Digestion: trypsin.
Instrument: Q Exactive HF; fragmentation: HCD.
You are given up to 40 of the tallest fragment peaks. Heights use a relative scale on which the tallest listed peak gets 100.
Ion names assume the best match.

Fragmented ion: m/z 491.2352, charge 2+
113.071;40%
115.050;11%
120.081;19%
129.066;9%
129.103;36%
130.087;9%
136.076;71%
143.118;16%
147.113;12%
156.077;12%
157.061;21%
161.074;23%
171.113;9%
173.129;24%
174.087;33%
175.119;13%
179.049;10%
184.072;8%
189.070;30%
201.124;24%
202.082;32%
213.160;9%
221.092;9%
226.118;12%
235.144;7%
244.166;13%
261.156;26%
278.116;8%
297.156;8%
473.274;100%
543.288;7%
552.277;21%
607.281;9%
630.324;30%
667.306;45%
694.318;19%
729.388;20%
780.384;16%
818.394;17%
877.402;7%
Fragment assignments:
* 147.113 = y1+ +K
* 261.156 = y2+ +N
* 552.277 = y5+ +SGF
* 667.306 = y6+ +D
* 780.384 = y7+ +I
* 202.082 = b2+ +NS
* 129.103 = y1-H2O+
* 130.087 = y1-NH3+
* 184.072 = b2-H2O+
* 297.156 = b3-H2O+
* 174.087 = a2+
* 120.081 = immonium F
Assignment: NSIDSGFNK (99%)
PTMs: none
Chemical formula: C41H64N12O16
Explained intensity: 31%
Bond coverage: 5 of 8
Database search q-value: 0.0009